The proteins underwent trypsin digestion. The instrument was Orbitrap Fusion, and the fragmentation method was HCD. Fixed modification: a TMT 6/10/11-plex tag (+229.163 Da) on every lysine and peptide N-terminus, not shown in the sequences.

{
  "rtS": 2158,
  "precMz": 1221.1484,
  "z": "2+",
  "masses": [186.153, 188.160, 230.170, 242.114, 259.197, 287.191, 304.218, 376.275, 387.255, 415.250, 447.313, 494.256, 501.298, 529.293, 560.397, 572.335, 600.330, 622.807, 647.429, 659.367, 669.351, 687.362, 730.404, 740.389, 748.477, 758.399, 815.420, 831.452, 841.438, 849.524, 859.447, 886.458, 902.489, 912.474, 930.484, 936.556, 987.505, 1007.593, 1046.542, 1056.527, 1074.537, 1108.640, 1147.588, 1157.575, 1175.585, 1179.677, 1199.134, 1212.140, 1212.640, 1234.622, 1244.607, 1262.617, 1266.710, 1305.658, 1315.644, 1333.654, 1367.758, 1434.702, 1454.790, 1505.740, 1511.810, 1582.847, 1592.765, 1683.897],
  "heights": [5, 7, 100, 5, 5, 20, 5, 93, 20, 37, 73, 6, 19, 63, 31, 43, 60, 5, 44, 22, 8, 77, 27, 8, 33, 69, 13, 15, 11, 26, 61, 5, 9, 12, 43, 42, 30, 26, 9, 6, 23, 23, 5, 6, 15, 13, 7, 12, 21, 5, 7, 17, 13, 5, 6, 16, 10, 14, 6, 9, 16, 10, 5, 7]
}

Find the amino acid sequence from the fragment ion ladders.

Neutral precursor mass: 2440.282 Da, from m/z 1221.1484 at charge 2+.

y series (read from the C-terminus; start 19.018, water plus a proton):
y1 376.275: +357.257 = K(+229.16)
y2 447.313: +71.038 = A
y3 560.397: +113.084 = L/I
y4 647.429: +87.032 = S
y5 748.477: +101.048 = T
y6 849.524: +101.047 = T
y7 936.556: +87.032 = S
y8 1007.593: +71.037 = A
y9 1108.640: +101.047 = T
y10 1179.677: +71.037 = A
y11 1266.710: +87.033 = S
y12 1367.758: +101.048 = T
y13 1454.790: +87.032 = S
y14 1511.810: +57.020 = G
y15 1582.847: +71.037 = A
y16 1683.897: +101.050 = T
Between the last y ion and the whole peptide (MH+): 757.39 = unidentified residues

For the b series, read from the N-terminus and start from a proton (1.007):
b1 287.191: +286.184 = G with the terminal +229.16
b2 415.250: +128.059 = Q
b3 529.293: +114.043 = N
b4 600.330: +71.037 = A
b5 687.362: +87.032 = S
b6 758.399: +71.037 = A
b7 859.447: +101.048 = T
b8 930.484: +71.037 = A
b9 987.505: +57.021 = G
b10 1074.537: +87.032 = S
b11 1175.585: +101.048 = T
b12 1262.617: +87.032 = S
b13 1333.654: +71.037 = A
b14 1434.702: +101.048 = T
b15 1505.740: +71.038 = A
b16 1592.765: +87.025 = S

The peptide assignment is GQNASATAGSTSATASTTSLAK, for which the calculated mass is 2440.281 Da. The masses do not tell L from I, so that choice is not read from the ladders.

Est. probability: 0.99
Peak identities: intact tag = 230.170; a(1) = 259.197; b(1) = 287.191; y(1) = 376.275; a(2) = 387.255; b(2) = 415.250; y(2) = 447.313; a(3) = 501.298; b(3) = 529.293; y(3) = 560.397; a(4) = 572.335; b(4) = 600.330; y(4) = 647.429; a(5) = 659.367; b(5)-H2O = 669.351; b(5) = 687.362; a(6) = 730.404; b(6)-H2O = 740.389; y(5) = 748.477; b(6) = 758.399; a(7) = 831.452; b(7)-H2O = 841.438; y(6) = 849.524; b(7) = 859.447; a(8) = 902.489; b(8)-H2O = 912.474; b(8) = 930.484; y(7) = 936.556; b(9) = 987.505; y(8) = 1007.593; a(10) = 1046.542; b(10)-H2O = 1056.527; b(10) = 1074.537; y(9) = 1108.640; a(11) = 1147.588; b(11)-H2O = 1157.575; b(11) = 1175.585; y(10) = 1179.677; prec-H2O++ = 1212.140; prec-NH3++ = 1212.640; a(12) = 1234.622; b(12)-H2O = 1244.607; b(12) = 1262.617; y(11) = 1266.710; a(13) = 1305.658; b(13)-H2O = 1315.644; b(13) = 1333.654; y(12) = 1367.758; b(14) = 1434.702; y(13) = 1454.790; b(15) = 1505.740; y(14) = 1511.810; y(15) = 1582.847; b(16) = 1592.765; y(16) = 1683.897